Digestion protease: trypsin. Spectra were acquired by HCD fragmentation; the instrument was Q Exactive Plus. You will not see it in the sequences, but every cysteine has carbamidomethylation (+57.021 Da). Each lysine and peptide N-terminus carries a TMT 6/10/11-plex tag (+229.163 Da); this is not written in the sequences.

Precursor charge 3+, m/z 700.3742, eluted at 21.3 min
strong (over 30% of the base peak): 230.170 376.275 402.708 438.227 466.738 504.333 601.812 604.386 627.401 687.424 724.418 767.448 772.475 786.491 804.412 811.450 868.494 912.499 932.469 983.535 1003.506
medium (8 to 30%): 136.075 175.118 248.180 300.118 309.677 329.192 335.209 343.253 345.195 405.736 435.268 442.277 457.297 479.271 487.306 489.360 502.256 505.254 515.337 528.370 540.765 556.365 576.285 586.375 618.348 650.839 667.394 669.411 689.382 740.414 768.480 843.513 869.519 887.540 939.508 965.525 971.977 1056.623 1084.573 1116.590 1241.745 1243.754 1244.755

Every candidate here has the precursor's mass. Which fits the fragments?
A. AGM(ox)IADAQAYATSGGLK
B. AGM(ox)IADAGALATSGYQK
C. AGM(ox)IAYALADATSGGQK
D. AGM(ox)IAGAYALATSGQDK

B (AGM(ox)IADAGALATSGYQK).

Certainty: 0.99
Interpreted peaks:
ion	m/z
imm. Y	136.075
whole tag	230.170
y1	376.275
y2-NH3	487.306
y2	504.333
b4	618.348
y3	667.394
b5	689.382
y4	724.418
b6-CH4SO	740.414
b6	804.412
y5	811.450
y6	912.499
b8	932.469
b9-CH4SO	939.508
y7-H2O	965.525
y7	983.535
b9	1003.506
b10	1116.590